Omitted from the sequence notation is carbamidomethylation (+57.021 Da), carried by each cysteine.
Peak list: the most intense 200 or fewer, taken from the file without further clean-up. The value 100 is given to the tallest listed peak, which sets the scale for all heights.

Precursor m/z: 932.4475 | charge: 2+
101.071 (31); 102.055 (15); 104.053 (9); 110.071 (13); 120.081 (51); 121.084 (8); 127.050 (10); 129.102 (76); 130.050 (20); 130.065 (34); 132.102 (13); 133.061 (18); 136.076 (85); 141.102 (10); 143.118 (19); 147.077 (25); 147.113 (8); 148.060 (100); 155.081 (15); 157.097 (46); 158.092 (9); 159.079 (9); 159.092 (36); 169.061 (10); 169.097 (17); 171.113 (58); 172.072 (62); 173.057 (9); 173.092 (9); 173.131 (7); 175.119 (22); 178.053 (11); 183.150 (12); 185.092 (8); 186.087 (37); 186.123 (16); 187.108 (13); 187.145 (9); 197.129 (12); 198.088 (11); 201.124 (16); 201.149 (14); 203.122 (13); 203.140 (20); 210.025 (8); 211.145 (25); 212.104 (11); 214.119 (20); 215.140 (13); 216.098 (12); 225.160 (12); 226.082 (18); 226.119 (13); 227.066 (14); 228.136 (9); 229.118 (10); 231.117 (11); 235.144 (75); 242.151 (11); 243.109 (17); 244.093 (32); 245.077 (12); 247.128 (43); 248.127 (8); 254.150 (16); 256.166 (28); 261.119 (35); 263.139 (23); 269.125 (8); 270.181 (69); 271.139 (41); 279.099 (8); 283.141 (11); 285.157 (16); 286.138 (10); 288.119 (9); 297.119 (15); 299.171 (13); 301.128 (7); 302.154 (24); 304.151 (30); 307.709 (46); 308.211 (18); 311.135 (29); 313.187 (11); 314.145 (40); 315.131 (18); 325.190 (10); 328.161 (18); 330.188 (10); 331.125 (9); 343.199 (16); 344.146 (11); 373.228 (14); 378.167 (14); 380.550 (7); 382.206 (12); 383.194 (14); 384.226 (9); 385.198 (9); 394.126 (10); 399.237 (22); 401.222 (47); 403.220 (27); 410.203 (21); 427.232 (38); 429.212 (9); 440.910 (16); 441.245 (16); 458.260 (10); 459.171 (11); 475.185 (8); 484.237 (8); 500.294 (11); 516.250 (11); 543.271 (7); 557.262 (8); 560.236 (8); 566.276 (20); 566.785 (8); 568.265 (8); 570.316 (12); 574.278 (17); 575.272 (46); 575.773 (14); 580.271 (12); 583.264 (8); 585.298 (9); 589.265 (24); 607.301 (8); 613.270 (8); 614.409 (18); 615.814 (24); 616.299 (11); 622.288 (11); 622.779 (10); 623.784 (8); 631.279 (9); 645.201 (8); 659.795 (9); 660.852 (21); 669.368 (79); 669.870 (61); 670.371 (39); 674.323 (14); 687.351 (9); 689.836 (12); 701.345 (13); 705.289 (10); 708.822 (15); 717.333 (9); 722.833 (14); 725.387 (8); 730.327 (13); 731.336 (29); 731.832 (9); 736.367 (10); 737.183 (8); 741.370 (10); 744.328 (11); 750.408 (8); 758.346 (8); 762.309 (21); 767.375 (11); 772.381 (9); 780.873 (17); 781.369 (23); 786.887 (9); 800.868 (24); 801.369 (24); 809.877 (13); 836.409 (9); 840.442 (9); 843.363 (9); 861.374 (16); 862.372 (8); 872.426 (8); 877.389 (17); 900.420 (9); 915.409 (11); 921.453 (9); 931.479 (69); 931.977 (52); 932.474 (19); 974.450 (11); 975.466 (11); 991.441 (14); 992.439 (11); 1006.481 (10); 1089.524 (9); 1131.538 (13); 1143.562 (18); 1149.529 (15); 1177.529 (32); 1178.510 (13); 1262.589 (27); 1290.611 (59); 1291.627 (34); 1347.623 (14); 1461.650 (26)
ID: VYDDEVRNWIGNVGVE (99%)
PTMs: none
Molecular formula: C82H122N22O28
Error: +0.3 ppm
Matched intensity: 31%
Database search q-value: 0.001
Measured neutral mass: 1862.880 Da
Specificity: one end was not made by the enzyme
Fragment annotation: 102.055 [Imm-E]; 130.050 [y1-H2O]; 136.076 [Imm-Y]; 148.060 [y1]; 159.092 [Imm-W]; 229.118 [y2-H2O]; 235.144 [a2]; 247.128 [y2]; 256.166 [int(VGV)]; 263.139 [b2]; 271.139 [int(GNV)]; 285.157 [int(IGN)]; 286.138 [y3-H2O]; 304.151 [y3]; 328.161 [int(GNVG)]; 344.146 [int(DEV)]; 378.167 [b3]; 384.226 [int(IGNV)]; 394.126 [int(YDD)]; 403.220 [y4]; 459.171 [int(DDEV)]; 475.185 [b4-H2O]; 557.262 [y6-NH3]; 570.316 [int(RNWI)]; 574.278 [y6]; 580.271 [b9-H2O²⁺]; 589.265 [b9²⁺]; 669.368 [y7-H2O]; 670.371 [y7-H2O 13C]; 674.323 [b11²⁺]; 722.833 [b12-NH3²⁺]; 731.336 [b12²⁺]; 731.832 [b12²⁺ 13C]; 780.873 [b13²⁺]; 781.369 [b13²⁺ 13C]; 800.868 [b14-NH3²⁺]; 801.369 [b14-NH3²⁺ 13C]; 877.389 [b7]; 991.441 [b8]; 992.439 [b8 13C]; 1149.529 [a9]; 1177.529 [b9]; 1290.611 [b10]; 1347.623 [b11]; 1461.650 [b12]

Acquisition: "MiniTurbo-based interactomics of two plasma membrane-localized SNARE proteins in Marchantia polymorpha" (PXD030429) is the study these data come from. The origin of the sample is Marchantia polymorpha. The digesting enzyme was trypsin. Fragmentation was carried out by HCD, with Q Exactive as the instrument.